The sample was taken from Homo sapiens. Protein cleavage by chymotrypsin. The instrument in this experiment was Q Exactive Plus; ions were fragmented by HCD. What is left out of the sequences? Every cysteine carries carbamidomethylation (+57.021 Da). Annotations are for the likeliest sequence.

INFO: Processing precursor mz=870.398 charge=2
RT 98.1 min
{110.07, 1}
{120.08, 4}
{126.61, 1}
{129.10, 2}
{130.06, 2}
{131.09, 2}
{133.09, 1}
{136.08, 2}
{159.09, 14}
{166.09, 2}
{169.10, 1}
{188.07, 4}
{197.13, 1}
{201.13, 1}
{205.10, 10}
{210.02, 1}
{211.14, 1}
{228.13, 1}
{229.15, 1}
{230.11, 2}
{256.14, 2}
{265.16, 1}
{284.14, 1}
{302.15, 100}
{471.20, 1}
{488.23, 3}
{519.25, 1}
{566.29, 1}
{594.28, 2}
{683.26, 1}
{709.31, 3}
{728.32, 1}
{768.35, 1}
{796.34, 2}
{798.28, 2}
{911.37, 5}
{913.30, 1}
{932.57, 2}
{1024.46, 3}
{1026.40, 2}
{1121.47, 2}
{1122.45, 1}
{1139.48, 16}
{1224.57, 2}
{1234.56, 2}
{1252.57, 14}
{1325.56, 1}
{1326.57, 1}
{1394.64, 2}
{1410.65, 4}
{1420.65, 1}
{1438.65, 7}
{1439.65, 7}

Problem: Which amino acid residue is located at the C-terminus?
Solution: Tryptophan, W.

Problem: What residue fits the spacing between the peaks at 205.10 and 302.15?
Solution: The spacing comes out at 97.05. That corresponds to proline (P), residue mass 97.05.

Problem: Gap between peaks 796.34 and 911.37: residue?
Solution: The gap equals 115.03 and corresponds to aspartate (D), which has a residue mass of 115.03.

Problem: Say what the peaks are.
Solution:
m/z 110.07: Imm-H
m/z 159.09: Imm-W
m/z 205.10: y1
m/z 284.14: y2-H2O
m/z 302.15: y2
m/z 488.23: y3
m/z 566.29: a5
m/z 594.28: b5
m/z 709.31: b6
m/z 768.35: b13^2
m/z 796.34: b7
m/z 911.37: b8
m/z 1024.46: b9
m/z 1121.47: b10-H2O
m/z 1139.48: b10
m/z 1224.57: a11
m/z 1234.56: b11-H2O
m/z 1252.57: b11
m/z 1410.65: a12
m/z 1438.65: b12
m/z 1439.65: b12+i

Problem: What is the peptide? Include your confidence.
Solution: ILDDHDSDLDLWPW
Chance of being right: 99%

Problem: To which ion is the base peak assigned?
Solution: Ion y2 is the peak at m/z 302.15: the last 2 residues (PW), charge 1+.